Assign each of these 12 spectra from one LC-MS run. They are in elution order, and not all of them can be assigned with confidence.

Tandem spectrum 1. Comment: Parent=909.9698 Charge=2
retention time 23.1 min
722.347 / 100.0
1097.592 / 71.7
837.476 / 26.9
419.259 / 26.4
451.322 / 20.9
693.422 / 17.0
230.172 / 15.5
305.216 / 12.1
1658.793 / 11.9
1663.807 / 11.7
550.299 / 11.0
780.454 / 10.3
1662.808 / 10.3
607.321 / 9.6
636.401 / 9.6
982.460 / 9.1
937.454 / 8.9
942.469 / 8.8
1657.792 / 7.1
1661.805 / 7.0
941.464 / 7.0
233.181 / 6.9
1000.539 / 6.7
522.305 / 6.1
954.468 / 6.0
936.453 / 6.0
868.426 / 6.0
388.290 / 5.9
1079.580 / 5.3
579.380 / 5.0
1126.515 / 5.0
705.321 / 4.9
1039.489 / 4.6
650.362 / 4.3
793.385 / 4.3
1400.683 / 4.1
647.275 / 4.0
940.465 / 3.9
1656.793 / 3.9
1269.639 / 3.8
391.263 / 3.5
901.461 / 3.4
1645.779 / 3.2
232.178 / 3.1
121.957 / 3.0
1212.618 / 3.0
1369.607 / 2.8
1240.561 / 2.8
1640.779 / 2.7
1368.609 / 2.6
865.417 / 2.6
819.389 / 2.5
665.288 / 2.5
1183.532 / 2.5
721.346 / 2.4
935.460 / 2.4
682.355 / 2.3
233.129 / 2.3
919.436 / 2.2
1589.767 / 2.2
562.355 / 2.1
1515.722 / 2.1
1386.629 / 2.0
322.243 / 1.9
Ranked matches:
1) (tmtpro)-NMGDPYGSGGQK(tmtpro) 0.99
Precursor neutral mass: 1817.925 Da
Termini: one end was not made by the enzyme
What each peak is: cleaved tag = 305.22 | a1 = 391.26 | b1 = 419.26 | y1 = 451.32 | a2 = 522.31 | b2 = 550.30 | y2-NH3 = 562.36 | y2 = 579.38 | b3 = 607.32 | y3 = 636.40 | y4 = 693.42 | b4-NH3 = 705.32 | b4 = 722.35 | y5 = 780.45 | y6 = 837.48 | p-NH3++ = 901.46 | a6 = 954.47 | b6 = 982.46 | y7 = 1000.54 | b7 = 1039.49 | y8-H2O = 1079.58 | y8 = 1097.59 | b8 = 1126.52 | b9 = 1183.53 | y9 = 1212.62 | b10 = 1240.56 | y10 = 1269.64 | b11 = 1368.61 | b11 isotope = 1369.61 | y11 = 1400.68

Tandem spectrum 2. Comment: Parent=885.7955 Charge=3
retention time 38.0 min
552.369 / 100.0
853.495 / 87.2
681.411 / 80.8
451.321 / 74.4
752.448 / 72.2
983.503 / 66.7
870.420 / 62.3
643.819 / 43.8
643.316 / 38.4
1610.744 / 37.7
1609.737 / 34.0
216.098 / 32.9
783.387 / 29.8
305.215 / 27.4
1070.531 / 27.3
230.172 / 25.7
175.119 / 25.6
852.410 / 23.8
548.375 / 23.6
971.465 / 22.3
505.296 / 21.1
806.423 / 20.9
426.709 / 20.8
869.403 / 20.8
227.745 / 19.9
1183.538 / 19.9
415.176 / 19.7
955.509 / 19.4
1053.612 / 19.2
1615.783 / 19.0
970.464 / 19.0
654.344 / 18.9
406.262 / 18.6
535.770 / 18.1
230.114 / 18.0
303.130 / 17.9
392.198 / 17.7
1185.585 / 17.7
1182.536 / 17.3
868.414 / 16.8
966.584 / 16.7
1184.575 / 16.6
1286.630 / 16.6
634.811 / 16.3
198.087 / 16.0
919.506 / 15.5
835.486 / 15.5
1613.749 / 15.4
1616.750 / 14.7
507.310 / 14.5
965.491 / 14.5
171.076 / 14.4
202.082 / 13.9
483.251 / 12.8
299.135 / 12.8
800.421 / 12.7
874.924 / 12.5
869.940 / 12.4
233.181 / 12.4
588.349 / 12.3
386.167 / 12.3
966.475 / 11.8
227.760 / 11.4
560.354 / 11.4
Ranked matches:
1) (tmtpro)-TTM(ox)ESISNTSTQSLTAETK(tmtpro) as its M+1 isotope 0.98
Precursor neutral mass: 2654.365 Da (M+1 peak)
What each peak is: int NT-H2O = 198.09 | int SN = 202.08 | int NT = 216.10 | int TQ = 230.11 | int SNT = 303.13 | cleaved tag = 305.22 | b1 = 406.26 | y1 = 451.32 | b2 = 507.31 | y2 = 552.37 | b3 = 654.34 | y3 = 681.41 | y4 = 752.45 | b4 = 783.39 | b5-CH4SO = 806.42 | y5-H2O = 835.49 | b5-H2O = 852.41 | y5 = 853.50 | b5 = 870.42 | b6-CH4SO = 919.51 | a6 = 955.51 | b6-H2O = 965.49 | y6 = 966.58 | b6 = 983.50 | y7 = 1053.61 | b7 = 1070.53 | b8 = 1184.58 | b8 isotope = 1185.59

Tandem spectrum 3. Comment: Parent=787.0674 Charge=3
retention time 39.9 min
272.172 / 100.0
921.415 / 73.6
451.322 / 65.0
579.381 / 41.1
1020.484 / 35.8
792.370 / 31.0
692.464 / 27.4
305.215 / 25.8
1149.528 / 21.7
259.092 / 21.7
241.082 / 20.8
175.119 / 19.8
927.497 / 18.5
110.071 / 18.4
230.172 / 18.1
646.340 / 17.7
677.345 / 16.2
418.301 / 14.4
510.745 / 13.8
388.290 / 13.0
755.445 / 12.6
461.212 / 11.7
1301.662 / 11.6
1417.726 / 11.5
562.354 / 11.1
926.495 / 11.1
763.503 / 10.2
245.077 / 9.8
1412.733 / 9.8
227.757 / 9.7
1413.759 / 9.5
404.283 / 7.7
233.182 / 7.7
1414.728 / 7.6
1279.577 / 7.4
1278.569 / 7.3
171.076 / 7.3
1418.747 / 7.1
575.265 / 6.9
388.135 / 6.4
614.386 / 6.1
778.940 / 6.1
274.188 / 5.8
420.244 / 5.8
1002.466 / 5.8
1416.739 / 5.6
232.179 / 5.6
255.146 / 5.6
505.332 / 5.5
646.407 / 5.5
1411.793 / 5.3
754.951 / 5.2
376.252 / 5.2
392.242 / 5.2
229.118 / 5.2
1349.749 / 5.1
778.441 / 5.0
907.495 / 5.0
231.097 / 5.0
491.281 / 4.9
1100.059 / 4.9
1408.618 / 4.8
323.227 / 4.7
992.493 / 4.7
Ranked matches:
1) (tmtpro)-GEGEDEVEEESTALQK(tmtpro) as its M+1 isotope 0.99
Precursor neutral mass: 2358.180 Da (M+1 peak)
What each peak is: cleaved tag = 305.22 | int EEE = 388.14 | y1 = 451.32 | b2 = 491.28 | y2-NH3 = 562.35 | y2 = 579.38 | b4 = 677.35 | y3 = 692.46 | y4 = 763.50 | b5 = 792.37 | b6 = 921.42 | a7 = 992.49 | b7-H2O = 1002.47 | b7 = 1020.48 | b8 = 1149.53 | b9 = 1278.57 | b9 isotope = 1279.58

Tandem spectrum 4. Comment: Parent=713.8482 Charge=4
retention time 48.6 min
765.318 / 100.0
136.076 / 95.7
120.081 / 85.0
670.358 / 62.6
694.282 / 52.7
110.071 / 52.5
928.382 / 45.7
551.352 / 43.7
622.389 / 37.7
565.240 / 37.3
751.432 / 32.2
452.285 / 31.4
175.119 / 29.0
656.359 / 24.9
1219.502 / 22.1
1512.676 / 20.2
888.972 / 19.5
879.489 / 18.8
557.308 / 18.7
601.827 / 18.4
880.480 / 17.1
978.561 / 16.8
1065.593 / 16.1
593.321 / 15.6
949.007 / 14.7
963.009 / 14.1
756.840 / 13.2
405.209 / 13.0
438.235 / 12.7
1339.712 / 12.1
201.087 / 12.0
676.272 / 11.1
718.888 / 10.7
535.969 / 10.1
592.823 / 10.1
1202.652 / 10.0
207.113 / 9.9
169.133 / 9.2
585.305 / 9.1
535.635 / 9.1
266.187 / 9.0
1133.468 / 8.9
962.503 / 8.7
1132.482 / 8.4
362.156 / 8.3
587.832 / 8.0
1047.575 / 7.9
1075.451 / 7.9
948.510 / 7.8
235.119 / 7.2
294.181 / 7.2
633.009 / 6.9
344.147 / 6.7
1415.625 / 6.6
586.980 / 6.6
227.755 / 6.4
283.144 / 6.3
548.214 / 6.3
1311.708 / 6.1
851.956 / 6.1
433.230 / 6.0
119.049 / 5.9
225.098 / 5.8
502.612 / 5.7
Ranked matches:
1) (tmtpro)-FVAEQVSHHPPVSGFYAEC(cam)TER as its M+1 isotope 0.99
Precursor neutral mass: 2851.364 Da (M+1 peak)
What each peak is: imm. H = 110.07 | imm. F = 120.08 | imm. Y = 136.08 | y1 = 175.12 | int AE = 201.09 | int SH = 225.10 | int HP = 235.12 | int PPV = 294.18 | int SHH-H2O = 344.15 | int SHH = 362.16 | y3 = 405.21 | int PPVSG = 438.24 | b1 = 452.29 | y4-NH3 = 548.21 | b2 = 551.35 | y4 = 565.24 | int PPVSGF = 585.31 | b8-H2O++ = 592.82 | b8-NH3++ = 593.32 | b8++ = 601.83 | b3 = 622.39 | b9++ = 670.36 | y5-H2O = 676.27 | y5 = 694.28 | b10++ = 718.89 | b4 = 751.43 | y13++ = 756.84 | y6 = 765.32 | b13-NH3++ = 851.96 | b5 = 879.49 | b14++ = 888.97 | y7 = 928.38 | b15++ = 962.50 | b15++ isotope = 963.01 | b6 = 978.56 | b7-H2O = 1047.58 | b7 = 1065.59 | y8 = 1075.45 | y9 = 1132.48 | b8 = 1202.65 | y10 = 1219.50 | a9 = 1311.71 | b9 = 1339.71 | y12 = 1415.63 | y13 = 1512.68

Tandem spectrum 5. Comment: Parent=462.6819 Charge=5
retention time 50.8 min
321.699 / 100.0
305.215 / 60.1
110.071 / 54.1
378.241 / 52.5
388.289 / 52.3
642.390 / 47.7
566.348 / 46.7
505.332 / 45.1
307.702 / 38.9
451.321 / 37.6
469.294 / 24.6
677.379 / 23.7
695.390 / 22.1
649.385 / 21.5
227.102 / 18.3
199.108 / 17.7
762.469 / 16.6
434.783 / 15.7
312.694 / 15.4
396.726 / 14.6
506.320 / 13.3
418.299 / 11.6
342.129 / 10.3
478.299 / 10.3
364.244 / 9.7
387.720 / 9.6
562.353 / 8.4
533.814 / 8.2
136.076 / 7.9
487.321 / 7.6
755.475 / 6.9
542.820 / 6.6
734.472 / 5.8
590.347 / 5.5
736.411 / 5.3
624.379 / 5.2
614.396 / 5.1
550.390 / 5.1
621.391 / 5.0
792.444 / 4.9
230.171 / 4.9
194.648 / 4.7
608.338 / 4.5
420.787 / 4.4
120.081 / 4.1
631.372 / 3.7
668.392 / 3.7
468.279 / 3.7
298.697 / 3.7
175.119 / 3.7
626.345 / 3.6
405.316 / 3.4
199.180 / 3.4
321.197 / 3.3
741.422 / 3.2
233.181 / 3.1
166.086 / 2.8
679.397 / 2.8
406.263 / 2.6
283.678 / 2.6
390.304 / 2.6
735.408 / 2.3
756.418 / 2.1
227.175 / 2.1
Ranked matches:
1) (tmtpro)-LSHLLSEK(tmtpro)PEDK(tmtpro) as its M+1 isotope 0.99
Precursor neutral mass: 2308.373 Da (M+1 peak)
What each peak is: imm. H = 110.07 | int PE-CO = 199.11 | int LL-CO = 199.18 | int PE = 227.10 | int LL = 227.18 | y2++ = 283.68 | cleaved tag = 305.22 | b3-H2O++ = 312.69 | b3++ = 321.70 | int PED = 342.13 | b4++ = 378.24 | y4-H2O++ = 387.72 | a1 = 390.30 | y4++ = 396.73 | b1 = 418.30 | b5++ = 434.78 | y1 = 451.32 | b6-H2O++ = 469.29 | b6++ = 478.30 | b2-H2O = 487.32 | b2 = 505.33 | b8+++ = 506.32 | b7-H2O++ = 533.81 | b7++ = 542.82 | int EK(tmtpro) = 562.35 | y2 = 566.35 | a3 = 614.40 | b3-H2O = 624.38 | int SEK(tmtpro)-H2O = 631.37 | b3 = 642.39 | int SEK(tmtpro) = 649.39 | y6-H2O++ = 668.39 | y3-H2O = 677.38 | y3 = 695.39 | b4 = 755.48 | int LSEK(tmtpro) = 762.47 | y4 = 792.44

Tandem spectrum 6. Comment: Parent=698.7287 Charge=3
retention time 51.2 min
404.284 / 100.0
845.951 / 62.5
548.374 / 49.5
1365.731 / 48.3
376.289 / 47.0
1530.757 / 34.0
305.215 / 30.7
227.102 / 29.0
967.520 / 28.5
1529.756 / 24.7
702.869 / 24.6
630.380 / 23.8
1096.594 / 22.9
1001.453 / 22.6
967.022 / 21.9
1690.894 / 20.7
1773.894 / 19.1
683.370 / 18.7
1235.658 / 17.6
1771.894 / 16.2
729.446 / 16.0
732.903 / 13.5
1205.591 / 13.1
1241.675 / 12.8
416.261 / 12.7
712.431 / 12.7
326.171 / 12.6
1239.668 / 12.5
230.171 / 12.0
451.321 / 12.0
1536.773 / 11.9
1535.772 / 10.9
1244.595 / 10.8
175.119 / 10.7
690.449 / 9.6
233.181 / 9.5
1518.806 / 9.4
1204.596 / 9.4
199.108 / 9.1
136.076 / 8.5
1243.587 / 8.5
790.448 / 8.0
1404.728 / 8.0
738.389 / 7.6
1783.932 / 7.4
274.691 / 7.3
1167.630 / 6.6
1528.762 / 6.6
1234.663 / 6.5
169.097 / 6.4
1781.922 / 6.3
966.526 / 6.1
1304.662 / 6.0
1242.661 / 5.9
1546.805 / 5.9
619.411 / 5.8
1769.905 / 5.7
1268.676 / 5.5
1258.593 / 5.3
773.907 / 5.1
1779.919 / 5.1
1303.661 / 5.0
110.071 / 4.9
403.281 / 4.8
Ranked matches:
1) (tmtpro)-VPEVPTAPATDAAPK(tmtpro), carrying a sodium ion in place of a proton (+21.982 Da) at an undetermined site 0.90
Precursor neutral mass: 2093.164 Da
What each peak is: int AP = 169.10 | int PT = 199.11 | int PE = 227.10 | y2++ = 274.69 | cleaved tag = 305.22 | int PEV = 326.17 | a1 = 376.29 | b1 = 404.28 | y1 = 451.32 | y2 = 548.37 | y3 = 619.41 | b3 = 630.38 | y11++ = 683.37 | y4 = 690.45 | b4 = 729.45 | y12++ = 732.90 | y14++ = 845.95 | y8 = 1096.59 | y9 = 1167.63 | y10 = 1268.68 | y11 = 1365.73 | b11 = 1404.73 | a13 = 1518.81 | b13 = 1546.81 | y14 = 1690.89

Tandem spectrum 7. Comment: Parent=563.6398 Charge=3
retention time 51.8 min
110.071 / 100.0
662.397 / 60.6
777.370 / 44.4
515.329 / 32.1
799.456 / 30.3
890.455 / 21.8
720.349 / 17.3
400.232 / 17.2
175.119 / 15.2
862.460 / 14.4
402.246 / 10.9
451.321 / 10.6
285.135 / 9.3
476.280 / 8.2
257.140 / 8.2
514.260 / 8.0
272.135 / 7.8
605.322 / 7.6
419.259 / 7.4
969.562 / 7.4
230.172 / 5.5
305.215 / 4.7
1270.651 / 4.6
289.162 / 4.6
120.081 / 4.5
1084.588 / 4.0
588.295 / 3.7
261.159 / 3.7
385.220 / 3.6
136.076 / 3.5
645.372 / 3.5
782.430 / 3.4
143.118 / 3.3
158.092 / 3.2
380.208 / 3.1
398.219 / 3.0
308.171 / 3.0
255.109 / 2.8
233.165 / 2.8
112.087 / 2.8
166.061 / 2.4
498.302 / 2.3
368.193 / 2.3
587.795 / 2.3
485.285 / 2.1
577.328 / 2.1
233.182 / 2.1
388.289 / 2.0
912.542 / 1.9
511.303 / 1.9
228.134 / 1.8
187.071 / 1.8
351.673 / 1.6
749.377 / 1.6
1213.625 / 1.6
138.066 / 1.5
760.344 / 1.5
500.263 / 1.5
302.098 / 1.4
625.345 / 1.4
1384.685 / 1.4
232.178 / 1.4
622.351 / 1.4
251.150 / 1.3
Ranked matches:
1) (tmtpro)-NGEN(deam)GIHFLLNR 0.99
Precursor neutral mass: 1687.898 Da
What each peak is: imm. H = 110.07 | imm. R-NH3 = 112.09 | imm. F = 120.08 | y1-NH3 = 158.09 | y1 = 175.12 | int GE = 187.07 | int LN = 228.13 | int FL-CO = 233.17 | int IH = 251.15 | int HF-CO = 257.14 | int FL = 261.16 | y2-NH3 = 272.14 | int HF = 285.14 | y2 = 289.16 | int GEN(deam) = 302.10 | cleaved tag = 305.22 | int GIH = 308.17 | y3-NH3 = 385.22 | int IHF = 398.22 | y6++ = 400.23 | y3 = 402.25 | b1 = 419.26 | b2 = 476.28 | y8++ = 485.29 | y4-NH3 = 498.30 | int IHFL = 511.30 | b7++ = 514.26 | y4 = 515.33 | a3 = 577.33 | b8++ = 587.80 | b3-NH3 = 588.30 | b3 = 605.32 | y5-NH3 = 645.37 | y5 = 662.40 | b4 = 720.35 | a5 = 749.38 | b5-NH3 = 760.34 | b5 = 777.37 | y6-NH3 = 782.43 | y6 = 799.46 | a6 = 862.46 | b6 = 890.46 | y7 = 912.54 | y8 = 969.56 | y9 = 1084.59 | y10 = 1213.63 | y11 = 1270.65

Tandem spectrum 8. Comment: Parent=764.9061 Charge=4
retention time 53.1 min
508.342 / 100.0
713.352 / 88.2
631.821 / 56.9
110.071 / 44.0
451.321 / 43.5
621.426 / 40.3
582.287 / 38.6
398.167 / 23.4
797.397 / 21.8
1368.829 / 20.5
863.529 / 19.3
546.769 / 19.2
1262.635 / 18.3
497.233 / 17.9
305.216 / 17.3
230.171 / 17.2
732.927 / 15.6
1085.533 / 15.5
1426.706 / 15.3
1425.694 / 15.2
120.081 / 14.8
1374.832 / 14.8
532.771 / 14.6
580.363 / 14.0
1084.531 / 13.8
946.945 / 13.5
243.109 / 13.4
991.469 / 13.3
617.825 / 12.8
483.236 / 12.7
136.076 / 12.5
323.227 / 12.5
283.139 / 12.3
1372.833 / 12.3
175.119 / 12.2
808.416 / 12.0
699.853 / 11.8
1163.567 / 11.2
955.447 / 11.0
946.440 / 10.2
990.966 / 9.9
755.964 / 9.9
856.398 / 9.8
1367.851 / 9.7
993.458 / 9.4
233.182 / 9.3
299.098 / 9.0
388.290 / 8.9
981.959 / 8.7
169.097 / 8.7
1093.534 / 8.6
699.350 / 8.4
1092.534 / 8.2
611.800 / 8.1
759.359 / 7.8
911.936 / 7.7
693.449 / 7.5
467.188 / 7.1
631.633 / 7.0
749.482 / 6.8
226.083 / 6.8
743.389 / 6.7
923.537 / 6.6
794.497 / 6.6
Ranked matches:
1) (tmtpro)-YESGDHVAVYPANDSALVNQLGK(tmtpro) as its M+1 isotope 0.99
Precursor neutral mass: 3055.595 Da (M+1 peak)
What each peak is: imm. H = 110.07 | imm. Y = 136.08 | int PA = 169.10 | int NQ = 243.11 | int PAN = 283.14 | cleaved tag = 305.22 | int PAND = 398.17 | y1 = 451.32 | b6++ = 497.23 | y2 = 508.34 | b7++ = 546.77 | b8++ = 582.29 | y3 = 621.43 | b9++ = 631.82 | b10++ = 713.35 | y4 = 749.48 | b12++ = 797.40 | b5 = 856.40 | y5 = 863.53 | b14++ = 911.94 | b15-H2O++ = 946.44 | b15-H2O++ isotope = 946.95 | b15++ = 955.45 | b16-H2O++ = 981.96 | b16++ = 990.97 | b16++ isotope = 991.47 | b6 = 993.46 | b7 = 1092.53 | b7 isotope = 1093.53 | b8 = 1163.57 | b9 = 1262.64 | b10 = 1425.69 | b10 isotope = 1426.71

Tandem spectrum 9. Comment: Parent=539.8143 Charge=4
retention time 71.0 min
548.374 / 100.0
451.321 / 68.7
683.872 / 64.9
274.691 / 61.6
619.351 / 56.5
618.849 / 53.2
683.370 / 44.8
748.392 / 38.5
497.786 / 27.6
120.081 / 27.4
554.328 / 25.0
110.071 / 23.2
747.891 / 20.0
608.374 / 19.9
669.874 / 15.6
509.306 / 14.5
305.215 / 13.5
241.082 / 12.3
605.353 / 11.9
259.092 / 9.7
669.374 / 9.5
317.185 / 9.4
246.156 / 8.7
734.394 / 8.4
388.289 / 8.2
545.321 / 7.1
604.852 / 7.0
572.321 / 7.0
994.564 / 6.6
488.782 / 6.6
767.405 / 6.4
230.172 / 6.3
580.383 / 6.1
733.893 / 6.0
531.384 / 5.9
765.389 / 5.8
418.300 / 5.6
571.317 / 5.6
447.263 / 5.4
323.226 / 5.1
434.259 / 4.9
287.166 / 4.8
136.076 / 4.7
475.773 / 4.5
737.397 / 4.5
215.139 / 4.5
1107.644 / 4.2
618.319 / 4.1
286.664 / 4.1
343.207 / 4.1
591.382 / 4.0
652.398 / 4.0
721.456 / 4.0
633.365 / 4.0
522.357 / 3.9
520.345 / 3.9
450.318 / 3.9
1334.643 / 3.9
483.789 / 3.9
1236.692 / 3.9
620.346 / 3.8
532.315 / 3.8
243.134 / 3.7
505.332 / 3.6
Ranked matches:
1) (tmtpro)-RGDIFTLEEELPK(tmtpro) as its M+1 isotope 0.99
Precursor neutral mass: 2155.228 Da (M+1 peak)
What each peak is: imm. F = 120.08 | int TL = 215.14 | int EE-H2O = 241.08 | int LE = 243.13 | int EE = 259.09 | y2++ = 274.69 | cleaved tag = 305.22 | b3++ = 317.19 | b5++ = 447.26 | y1 = 451.32 | b6-H2O++ = 488.78 | b6++ = 497.79 | b7-H2O++ = 545.32 | y2 = 548.37 | b7++ = 554.33 | b8++ = 618.85 | b8++ isotope = 619.35 | b3 = 633.37 | b9++ = 683.37 | b9++ isotope = 683.87 | b10++ = 747.89 | b10++ isotope = 748.39 | b6 = 994.56 | b7 = 1107.64 | b8 = 1236.69

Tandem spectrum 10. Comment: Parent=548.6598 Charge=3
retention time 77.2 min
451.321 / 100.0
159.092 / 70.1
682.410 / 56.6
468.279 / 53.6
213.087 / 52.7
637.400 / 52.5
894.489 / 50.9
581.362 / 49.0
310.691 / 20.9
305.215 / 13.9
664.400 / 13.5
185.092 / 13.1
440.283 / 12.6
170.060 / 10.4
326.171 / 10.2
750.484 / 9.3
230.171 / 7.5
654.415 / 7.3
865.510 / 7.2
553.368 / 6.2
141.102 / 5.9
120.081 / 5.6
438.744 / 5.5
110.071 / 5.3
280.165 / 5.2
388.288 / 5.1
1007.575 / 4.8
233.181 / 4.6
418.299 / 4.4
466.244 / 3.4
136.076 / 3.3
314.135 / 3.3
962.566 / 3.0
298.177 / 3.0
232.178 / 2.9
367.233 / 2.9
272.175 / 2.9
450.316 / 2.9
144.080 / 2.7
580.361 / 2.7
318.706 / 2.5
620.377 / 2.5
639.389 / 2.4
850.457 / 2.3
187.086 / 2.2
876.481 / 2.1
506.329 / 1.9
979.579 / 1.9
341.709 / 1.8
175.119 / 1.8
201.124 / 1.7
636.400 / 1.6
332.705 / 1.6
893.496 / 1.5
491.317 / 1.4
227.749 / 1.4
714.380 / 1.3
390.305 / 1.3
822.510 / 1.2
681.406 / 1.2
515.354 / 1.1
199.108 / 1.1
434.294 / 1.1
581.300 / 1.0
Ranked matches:
1) (tmtpro)-YLTPDLWK(tmtpro) 0.99
Precursor neutral mass: 1642.958 Da
Termini: one end was not made by the enzyme
What each peak is: imm. Y = 136.08 | imm. W = 159.09 | int PD-CO = 185.09 | int TP = 199.11 | int PD = 213.09 | cleaved tag = 305.22 | y2-NH3++ = 310.69 | int TPD = 314.14 | int PDL = 326.17 | y3-NH3++ = 367.23 | y1-NH3 = 434.29 | a1 = 440.28 | y1 = 451.32 | b1 = 468.28 | a2 = 553.37 | b2 = 581.36 | y2-NH3 = 620.38 | y2 = 637.40 | a3 = 654.42 | b3-H2O = 664.40 | b3 = 682.41 | y3 = 750.48 | y4 = 865.51 | b5-H2O = 876.48 | b5 = 894.49 | y5 = 962.57 | a6 = 979.58 | b6 = 1007.58

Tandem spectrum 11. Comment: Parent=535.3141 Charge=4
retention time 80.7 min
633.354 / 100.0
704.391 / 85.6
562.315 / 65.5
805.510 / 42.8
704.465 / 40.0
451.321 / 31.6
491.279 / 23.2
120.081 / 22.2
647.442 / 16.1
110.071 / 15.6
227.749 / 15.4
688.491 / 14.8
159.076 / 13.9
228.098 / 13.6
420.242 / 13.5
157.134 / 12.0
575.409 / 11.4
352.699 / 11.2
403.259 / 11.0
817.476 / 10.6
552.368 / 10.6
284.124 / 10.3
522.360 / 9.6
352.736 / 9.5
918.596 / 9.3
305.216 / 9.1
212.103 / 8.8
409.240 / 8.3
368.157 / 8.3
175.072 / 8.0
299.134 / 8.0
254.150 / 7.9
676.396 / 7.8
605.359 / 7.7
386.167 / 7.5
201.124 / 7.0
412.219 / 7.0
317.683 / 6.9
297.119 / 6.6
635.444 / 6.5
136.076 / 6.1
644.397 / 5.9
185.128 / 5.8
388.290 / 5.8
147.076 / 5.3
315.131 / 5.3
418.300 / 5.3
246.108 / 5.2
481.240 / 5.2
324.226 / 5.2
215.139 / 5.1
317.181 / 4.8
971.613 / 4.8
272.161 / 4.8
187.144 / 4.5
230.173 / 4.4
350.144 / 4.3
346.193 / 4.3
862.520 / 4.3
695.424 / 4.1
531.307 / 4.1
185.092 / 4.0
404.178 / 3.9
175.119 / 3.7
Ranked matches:
1) (tmtpro)-DAAAALSSASALTGLT(-h2o)K(tmtpro) 0.65
Precursor neutral mass: 2137.227 Da
What each peak is: int SS-CO = 147.08 | int AL-CO = 157.13 | int SA = 159.08 | int SS = 175.07 | int AL = 185.13 | int LT-CO = 187.14 | int LS = 201.12 | int LT = 215.14 | int SSA-H2O = 228.10 | int SSA = 246.11 | int GLT(-h2o) = 254.15 | int ALS = 272.16 | cleaved tag = 305.22 | y3++ = 324.23 | y4++ = 352.74 | y5++ = 403.26 | b1 = 420.24 | y1 = 451.32 | b2 = 491.28 | b3 = 562.32 | a4 = 605.36 | b4 = 633.35 | y3 = 647.44 | a5 = 676.40 | b5 = 704.39 | y4 = 704.47 | y5 = 805.51 | b6 = 817.48 | y6 = 918.60

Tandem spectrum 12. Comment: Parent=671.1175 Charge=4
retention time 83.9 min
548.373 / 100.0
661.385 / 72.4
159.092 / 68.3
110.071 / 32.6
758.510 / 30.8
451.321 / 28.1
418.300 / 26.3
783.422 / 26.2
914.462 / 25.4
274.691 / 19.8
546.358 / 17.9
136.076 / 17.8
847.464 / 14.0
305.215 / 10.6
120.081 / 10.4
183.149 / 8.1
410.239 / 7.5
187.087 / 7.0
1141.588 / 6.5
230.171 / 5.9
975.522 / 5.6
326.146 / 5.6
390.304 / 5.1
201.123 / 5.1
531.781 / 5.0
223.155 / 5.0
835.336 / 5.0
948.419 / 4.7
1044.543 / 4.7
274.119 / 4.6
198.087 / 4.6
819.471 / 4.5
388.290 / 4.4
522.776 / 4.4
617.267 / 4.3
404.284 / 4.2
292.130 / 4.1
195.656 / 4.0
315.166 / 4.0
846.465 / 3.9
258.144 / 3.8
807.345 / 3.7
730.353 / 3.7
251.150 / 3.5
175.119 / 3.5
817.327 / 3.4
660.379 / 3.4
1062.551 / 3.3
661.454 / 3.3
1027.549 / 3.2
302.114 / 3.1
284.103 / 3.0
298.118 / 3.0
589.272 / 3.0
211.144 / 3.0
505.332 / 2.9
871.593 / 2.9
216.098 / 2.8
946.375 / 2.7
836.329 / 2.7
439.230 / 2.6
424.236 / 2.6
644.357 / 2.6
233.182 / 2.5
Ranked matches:
1) (tmtpro)-IQDWQSMYQSTHIPIPK(tmtpro) as its M+1 isotope 0.99
Precursor neutral mass: 2680.441 Da (M+1 peak)
What each peak is: imm. H = 110.07 | imm. Y = 136.08 | imm. W = 159.09 | int IP-CO = 183.15 | int QS-H2O = 198.09 | int IP = 211.14 | int QS = 216.10 | int HI-CO = 223.16 | int HI = 251.15 | int DW-CO = 274.12 | y2++ = 274.69 | int YQ = 292.13 | int DW = 302.11 | cleaved tag = 305.22 | int STH = 326.15 | a1 = 390.30 | b1 = 418.30 | int STHI = 439.23 | y1 = 451.32 | b2 = 546.36 | y2 = 548.37 | b3-NH3 = 644.36 | b3 = 661.39 | y3 = 661.45 | y4 = 758.51 | a4 = 819.47 | b4 = 847.46 | y5 = 871.59 | b5 = 975.52 | b6-H2O = 1044.54 | b6 = 1062.55

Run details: The sample under study is from Homo sapiens. Conditions of this sample: material: cells. Digestion of the proteins employed trypsin. Tandem mass spectra were obtained by HCD.